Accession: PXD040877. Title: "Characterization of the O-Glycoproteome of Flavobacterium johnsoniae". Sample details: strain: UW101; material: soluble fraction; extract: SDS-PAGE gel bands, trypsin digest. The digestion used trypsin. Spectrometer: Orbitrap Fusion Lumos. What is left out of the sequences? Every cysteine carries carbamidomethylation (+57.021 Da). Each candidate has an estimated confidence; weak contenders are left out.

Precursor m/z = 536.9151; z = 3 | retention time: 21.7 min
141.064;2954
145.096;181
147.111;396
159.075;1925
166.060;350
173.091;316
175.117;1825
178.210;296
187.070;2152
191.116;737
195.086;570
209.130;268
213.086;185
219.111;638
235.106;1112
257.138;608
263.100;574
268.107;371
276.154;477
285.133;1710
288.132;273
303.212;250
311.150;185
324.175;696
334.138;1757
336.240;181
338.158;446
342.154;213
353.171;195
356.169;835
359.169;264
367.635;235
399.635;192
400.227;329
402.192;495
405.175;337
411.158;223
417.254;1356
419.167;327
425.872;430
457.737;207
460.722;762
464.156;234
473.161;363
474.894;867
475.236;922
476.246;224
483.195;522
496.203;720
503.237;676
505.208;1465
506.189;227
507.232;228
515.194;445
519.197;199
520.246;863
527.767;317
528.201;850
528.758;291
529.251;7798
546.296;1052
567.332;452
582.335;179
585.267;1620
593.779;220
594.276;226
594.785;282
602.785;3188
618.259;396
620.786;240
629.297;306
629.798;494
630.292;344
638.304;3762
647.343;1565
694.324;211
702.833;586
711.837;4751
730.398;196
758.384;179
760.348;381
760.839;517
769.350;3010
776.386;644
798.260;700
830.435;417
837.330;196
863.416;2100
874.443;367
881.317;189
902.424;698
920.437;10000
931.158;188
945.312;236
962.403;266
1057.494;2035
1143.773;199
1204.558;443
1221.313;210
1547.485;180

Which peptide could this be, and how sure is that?
ADFAFHGSETENKR - 0.99

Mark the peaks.
- 175.12: y1 +R
- 303.21: y2 +K
- 417.25: y3 +N
- 209.13: y3^2+
- 546.30: y4 +E
- 647.34: y5 +T
- 324.18: y5^2+
- 776.39: y6 +E
- 863.42: y7 +S
- 920.44: y8 +G
- 460.72: y8^2+
- 1057.49: y9 +H
- 529.25: y9^2+
- 1204.56: y10 +F
- 602.79: y10^2+
- 638.30: y11^2+ +A
- 425.87: y11^3+
- 711.84: y12^2+ +F
- 474.89: y12^3+
- 769.35: y13^2+ +D
- 187.07: b2 +AD
- 334.14: b3 +F
- 405.18: b4 +A
- 962.40: b9
- 400.23: y3-NH3
- 902.42: y8-H2O
- 520.25: y9-H2O^2+
- 593.78: y10-H2O^2+
- 594.28: y10-NH3^2+
- 629.30: y11-H2O^2+
- 702.83: y12-H2O^2+
- 760.35: y13-H2O^2+
- 760.84: y13-NH3^2+
- 159.08: a2
- 191.12: internal FA-CO
- 195.09: internal HG
- 219.11: internal FA
- 235.11: internal DF-CO
- 257.14: internal FH-CO
- 263.10: internal DF
- 285.13: internal FH
- 342.15: internal FHG
- 356.17: internal AFH
- 411.16: internal HGSE
- 503.24: internal FAFH